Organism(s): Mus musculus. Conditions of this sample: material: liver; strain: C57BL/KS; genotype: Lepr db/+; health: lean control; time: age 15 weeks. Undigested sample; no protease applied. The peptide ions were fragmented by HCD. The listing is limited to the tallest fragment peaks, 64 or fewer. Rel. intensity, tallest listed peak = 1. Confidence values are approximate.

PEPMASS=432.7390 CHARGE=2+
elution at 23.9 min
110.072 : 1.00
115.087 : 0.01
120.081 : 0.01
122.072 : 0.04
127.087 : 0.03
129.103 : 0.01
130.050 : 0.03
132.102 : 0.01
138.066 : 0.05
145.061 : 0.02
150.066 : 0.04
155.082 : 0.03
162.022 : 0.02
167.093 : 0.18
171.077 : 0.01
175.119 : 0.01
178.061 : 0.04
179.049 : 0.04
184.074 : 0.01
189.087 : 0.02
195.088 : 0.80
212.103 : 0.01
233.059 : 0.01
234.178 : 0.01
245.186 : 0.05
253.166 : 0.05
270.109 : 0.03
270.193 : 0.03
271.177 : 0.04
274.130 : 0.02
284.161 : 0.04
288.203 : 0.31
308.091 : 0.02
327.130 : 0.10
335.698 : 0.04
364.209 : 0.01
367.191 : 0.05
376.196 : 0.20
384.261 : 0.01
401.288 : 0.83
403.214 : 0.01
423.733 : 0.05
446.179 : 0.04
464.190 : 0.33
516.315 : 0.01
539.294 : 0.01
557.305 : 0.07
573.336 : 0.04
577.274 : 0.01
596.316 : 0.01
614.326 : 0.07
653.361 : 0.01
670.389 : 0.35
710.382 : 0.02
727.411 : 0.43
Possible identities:
* HGPGDIRL (confidence 99%)
PTMs: none
Chemical formula: C37H61N13O11
Theoretical neutral mass: 863.4613 Da
Share of listed intensity explained: 84%
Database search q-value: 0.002
Measured neutral mass: 863.463 Da
Interpreted peaks: immonium H = 110.072, internal GP-28 = 127.087, y1 = 132.102, internal GP = 155.082, a2 = 167.093, b2 = 195.088, internal GPG = 212.103, internal PGD = 270.109, y2-18 = 270.193, y2-17 = 271.177, b3-18 = 274.130, y2 = 288.203, internal GPGD = 327.130, y6^2 = 335.698, y7^2 = 364.209, b7^2 = 367.191, y3-17 = 384.261, y3 = 401.288, prec-18^2 = 423.733, b5-18 = 446.179, b5 = 464.190, y4 = 516.315, internal PGDIR = 539.294, y5 = 573.336, b6 = 577.274, y6-17 = 653.361, y6 = 670.389, y7-17 = 710.382, y7 = 727.411